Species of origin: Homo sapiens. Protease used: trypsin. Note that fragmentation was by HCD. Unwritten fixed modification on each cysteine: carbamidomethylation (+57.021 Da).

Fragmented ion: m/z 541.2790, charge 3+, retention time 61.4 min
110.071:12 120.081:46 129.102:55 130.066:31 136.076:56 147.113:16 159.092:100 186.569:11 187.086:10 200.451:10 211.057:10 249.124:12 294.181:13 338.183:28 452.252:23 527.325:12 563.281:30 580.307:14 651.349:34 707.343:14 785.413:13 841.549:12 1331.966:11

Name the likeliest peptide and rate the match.
LDKVAEEWAQGTFK - confident

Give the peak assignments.
immonium F	120.081
y1-H2O	129.102
y1	147.113
immonium W	159.092
int. TF	249.124
y2	294.181
y4	452.252
b5	527.325
y5-NH3	563.281
y5	580.307
y6	651.349
b7	785.413

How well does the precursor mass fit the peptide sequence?
Theoretical m/z = 541.2789, thus error = +0.2 ppm.

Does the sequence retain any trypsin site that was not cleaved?
The number of missed sites is 1: after K3.

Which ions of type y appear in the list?
y1, y2, y4, y5 and y6.

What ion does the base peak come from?
The identity of the m/z 159.092 peak is immonium W: the immonium ion of tryptophan.